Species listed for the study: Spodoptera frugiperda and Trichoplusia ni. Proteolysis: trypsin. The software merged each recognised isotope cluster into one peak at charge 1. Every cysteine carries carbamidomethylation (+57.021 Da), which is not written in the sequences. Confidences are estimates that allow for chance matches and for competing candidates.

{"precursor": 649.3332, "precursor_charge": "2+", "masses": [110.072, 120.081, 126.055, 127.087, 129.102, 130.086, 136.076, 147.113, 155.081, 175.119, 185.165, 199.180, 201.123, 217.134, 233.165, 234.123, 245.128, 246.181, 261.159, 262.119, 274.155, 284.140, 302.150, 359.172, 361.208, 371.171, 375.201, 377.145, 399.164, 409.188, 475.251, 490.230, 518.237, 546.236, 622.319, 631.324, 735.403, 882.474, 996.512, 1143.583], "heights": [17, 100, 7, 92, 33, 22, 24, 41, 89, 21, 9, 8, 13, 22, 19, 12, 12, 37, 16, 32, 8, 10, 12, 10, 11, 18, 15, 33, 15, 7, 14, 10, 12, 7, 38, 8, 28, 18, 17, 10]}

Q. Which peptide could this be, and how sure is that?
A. GPFNFIFNDVK (prob. 99%)

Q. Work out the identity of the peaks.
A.
immonium F: 120.081
a2: 127.087
b2: 155.081
y1: 147.113
y5: 622.319
y2: 246.181
FND internal: 377.145
y1-18: 129.102
FN internal: 262.119
y6: 735.403
y1-17: 130.086
PF-28 internal: 217.134
FI-28 internal: 233.165
y7: 882.474
y8: 996.512
FI internal: 261.159
NFI internal: 375.201
b4-17: 399.164
y4: 475.251
PF internal: 245.128
b3: 302.150
FN-28 internal: 234.123
y3: 361.208
b3-18: 284.140
IFND internal: 490.230
y9: 1143.583
PFN internal: 359.172
a3: 274.155
b5-17: 546.236
FNF internal: 409.188

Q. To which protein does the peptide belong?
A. Cytochrome P450 CYP12A2-like protein transcript variant 2 (A0A5Q0TYV3, Spodoptera frugiperda), residues 498 to 508; the same sequence is also encoded elsewhere (other genes: 2).

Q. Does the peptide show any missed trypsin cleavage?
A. Count: 0.

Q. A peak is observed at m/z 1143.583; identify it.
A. You are looking at y9 at m/z 1143.583, which corresponds to the last 9 residues (FNFIFNDVK), charge 1+.